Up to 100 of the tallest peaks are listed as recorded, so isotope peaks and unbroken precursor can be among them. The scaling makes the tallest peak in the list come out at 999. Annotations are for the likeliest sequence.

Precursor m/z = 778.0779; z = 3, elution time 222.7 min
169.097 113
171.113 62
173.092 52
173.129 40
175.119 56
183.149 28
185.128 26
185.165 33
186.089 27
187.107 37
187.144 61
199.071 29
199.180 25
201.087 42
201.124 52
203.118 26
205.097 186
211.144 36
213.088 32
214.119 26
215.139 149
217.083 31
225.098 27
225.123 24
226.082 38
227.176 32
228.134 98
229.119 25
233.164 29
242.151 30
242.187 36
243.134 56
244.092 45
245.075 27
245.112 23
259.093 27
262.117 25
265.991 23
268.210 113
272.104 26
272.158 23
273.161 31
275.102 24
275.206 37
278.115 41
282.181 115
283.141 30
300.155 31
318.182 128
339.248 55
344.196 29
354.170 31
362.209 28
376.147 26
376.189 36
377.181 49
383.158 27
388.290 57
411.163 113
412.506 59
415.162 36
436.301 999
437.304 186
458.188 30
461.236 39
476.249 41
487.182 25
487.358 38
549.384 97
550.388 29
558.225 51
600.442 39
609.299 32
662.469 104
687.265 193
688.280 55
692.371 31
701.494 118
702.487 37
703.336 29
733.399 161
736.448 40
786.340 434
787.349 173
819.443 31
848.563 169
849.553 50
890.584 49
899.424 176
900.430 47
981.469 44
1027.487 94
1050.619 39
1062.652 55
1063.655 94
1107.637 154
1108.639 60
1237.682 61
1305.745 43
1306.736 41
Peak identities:
- 275.206: y2
- 388.290: y3
- 487.358: y4
- 600.442: y5
- 701.494: y6
- 848.563: y7
- 1062.652: y9
- 1305.745: y11
- 217.083: b2
- 411.163: b4
- 558.225: b5
- 687.265: b6
- 786.340: b7
- 899.424: b8
- 1027.487: b9
- 199.071: b2-H2O
- 344.196: int(FTL-H2O)
- 362.209: int(FTL)
- 458.188: int(NEDV)
- 787.349: b7+i
- 900.430: b8+i
First choice: DTGHFEVLQNEDVFTLVLKK (prob. 0.99)
Modified residues: none | Chemical formula: C106H166N26O33 | Error: +0.3 ppm | Intensity explained: 28% | Protein match: Myosin light chain kinase, smooth muscle (MYLK, Q15746) | Protein positions: 764-783 | Organism: Homo sapiens | Precursor neutral mass: 2331.212 Da | Stretches of unproven order: D1-T2, G3-H4, N10-E11, D12-V13

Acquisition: The sample material stems from Homo sapiens. Sample details: material: eutopic endometrial stromal cells; method: SILAC spike-in standard, Q Exactive LC-MS/MS. Protease for the digest: trypsin. Peptide fragmentation: HCD.